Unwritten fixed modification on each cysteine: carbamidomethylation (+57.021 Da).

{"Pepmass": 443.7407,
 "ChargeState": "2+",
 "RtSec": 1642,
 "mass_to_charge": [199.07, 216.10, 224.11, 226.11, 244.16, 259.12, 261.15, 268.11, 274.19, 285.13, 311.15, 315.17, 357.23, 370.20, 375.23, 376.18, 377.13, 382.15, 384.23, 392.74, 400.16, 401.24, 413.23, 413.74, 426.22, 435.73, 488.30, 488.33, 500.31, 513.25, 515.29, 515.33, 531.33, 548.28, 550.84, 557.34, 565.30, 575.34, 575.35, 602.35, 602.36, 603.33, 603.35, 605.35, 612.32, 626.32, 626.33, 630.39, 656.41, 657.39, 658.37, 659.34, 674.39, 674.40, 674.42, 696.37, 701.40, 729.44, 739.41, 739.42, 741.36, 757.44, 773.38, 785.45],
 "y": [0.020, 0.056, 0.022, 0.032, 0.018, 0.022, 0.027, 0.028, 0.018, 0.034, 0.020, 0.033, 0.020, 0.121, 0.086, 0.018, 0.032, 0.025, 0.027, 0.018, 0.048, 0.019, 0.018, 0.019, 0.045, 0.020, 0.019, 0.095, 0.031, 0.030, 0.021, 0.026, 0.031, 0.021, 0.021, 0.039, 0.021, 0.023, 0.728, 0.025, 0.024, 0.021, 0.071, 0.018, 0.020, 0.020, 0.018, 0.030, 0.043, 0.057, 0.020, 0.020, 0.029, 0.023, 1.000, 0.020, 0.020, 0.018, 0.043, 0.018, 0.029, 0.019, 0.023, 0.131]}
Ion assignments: 261.15 [y2], 244.16 [y4^2], 602.35 [y5], 739.41 [y6], 370.20 [y6^2], 285.13 [b2], 400.16 [b3], 513.25 [b4], 626.33 [b5], 382.15 [b3-18]
Interpretation: FHDLLNK, probability 90%
Modifications: none
Molecular formula: C41H63N11O11
Precursor error: -4.5 ppm
Share of listed intensity explained: 10%
Cleavages seen: 5 of 6
Protein: Iron-sulfur flavoprotein (NEF87_004635, A0ABY6HY48)
Organism: Candidatus Lokiarchaeum
Measured neutral mass: 885.467 Da
Order not fixed by the main ion series: N6-K7

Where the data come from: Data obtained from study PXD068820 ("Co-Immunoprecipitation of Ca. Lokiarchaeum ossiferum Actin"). The sample is from Candidatus Lokiarchaeum ossiferum. The proteins were cleaved with trypsin. What were the spectra measured on? timsTOF HT.